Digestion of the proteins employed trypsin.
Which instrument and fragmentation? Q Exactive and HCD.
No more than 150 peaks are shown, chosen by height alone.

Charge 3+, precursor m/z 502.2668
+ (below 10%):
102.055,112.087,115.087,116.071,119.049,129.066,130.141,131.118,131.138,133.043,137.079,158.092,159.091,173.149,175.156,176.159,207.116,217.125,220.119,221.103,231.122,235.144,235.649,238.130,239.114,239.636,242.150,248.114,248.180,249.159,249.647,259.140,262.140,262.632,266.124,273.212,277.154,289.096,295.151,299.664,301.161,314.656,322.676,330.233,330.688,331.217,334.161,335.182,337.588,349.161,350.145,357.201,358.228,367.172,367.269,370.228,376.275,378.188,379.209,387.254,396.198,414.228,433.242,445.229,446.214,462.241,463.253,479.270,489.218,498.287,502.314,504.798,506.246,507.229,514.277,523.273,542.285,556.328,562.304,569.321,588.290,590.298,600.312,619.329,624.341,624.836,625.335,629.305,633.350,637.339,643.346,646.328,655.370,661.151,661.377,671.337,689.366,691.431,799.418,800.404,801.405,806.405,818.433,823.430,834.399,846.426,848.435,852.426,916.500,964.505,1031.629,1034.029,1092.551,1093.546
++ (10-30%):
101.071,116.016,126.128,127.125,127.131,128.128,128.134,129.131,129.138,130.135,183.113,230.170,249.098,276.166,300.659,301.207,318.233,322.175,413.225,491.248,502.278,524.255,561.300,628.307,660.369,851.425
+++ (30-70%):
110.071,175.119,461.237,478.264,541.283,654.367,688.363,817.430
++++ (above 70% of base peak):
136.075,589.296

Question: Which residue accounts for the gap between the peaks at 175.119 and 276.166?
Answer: The spacing comes out at 101.047. That corresponds to threonine (T), residue mass 101.048.

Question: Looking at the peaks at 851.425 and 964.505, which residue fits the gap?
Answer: The spacing comes out at 113.080. That corresponds to leucine or isoleucine (L/I), residue mass 113.084.

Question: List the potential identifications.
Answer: [+229.1629]-AC[+57.0215]QVYIQHTR
Est. probability: 0.99
Other possibilities: none close

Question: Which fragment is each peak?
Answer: 175.119 -> y1, 276.166 -> y2, 413.225 -> y3, 207.116 -> y3^2, 541.283 -> y4, 654.367 -> y5, 817.430 -> y6, 916.500 -> y7, 301.207 -> b1, 461.237 -> b2, 589.296 -> b3, 688.363 -> b4, 851.425 -> b5, 964.505 -> b6, 158.092 -> y1-17, 259.140 -> y2-17, 396.198 -> y3-17, 523.273 -> y4-18, 524.255 -> y4-17, 262.140 -> y4-18^2, 262.632 -> y4-17^2, 637.339 -> y5-17, 799.418 -> y6-18, 800.404 -> y6-17, 671.337 -> b4-17, 834.399 -> b5-17, 273.212 -> a1, 433.242 -> a2, 561.300 -> a3, 660.369 -> a4, 823.430 -> a5, 221.103 -> HT-18 internal, 238.130 -> QH-28 internal, 239.114 -> HT internal, 242.150 -> IQ internal, 249.159 -> YI-28 internal, 266.124 -> QH internal, 277.154 -> YI internal, 289.096 -> C[+57.0215]Q internal, 349.161 -> QHT-18 internal, 367.172 -> QHT internal, 379.209 -> IQH internal, 101.071 -> Imm-Q, 110.071 -> Imm-H, 112.087 -> Imm-R-17, 133.043 -> Imm-C(cam), 136.075 -> Imm-Y, 230.170 -> intact tag, 126.128 -> tag reporter, 127.125 -> tag reporter, 127.131 -> tag reporter, 128.128 -> tag reporter, 128.134 -> tag reporter, 129.131 -> tag reporter, 129.138 -> tag reporter, 130.135 -> tag reporter, 130.141 -> tag reporter, 131.138 -> tag reporter, 137.079 -> Imm-Y M+1, 414.228 -> y3 M+1, 462.241 -> b2 M+1, 542.285 -> y4 M+1, 562.304 -> a3 M+1, 590.298 -> b3 M+1, 655.370 -> y5 M+1, 661.377 -> a4 M+1, 689.366 -> b4 M+1, 801.405 -> y6-17 M+1, 818.433 -> y6 M+1, 852.426 -> b5 M+1

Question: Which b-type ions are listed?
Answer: b1, b2, b3, b4, b5 and b6.

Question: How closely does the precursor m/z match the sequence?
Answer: Computed m/z 502.2679, giving -2.2 ppm error.

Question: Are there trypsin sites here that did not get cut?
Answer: There are none.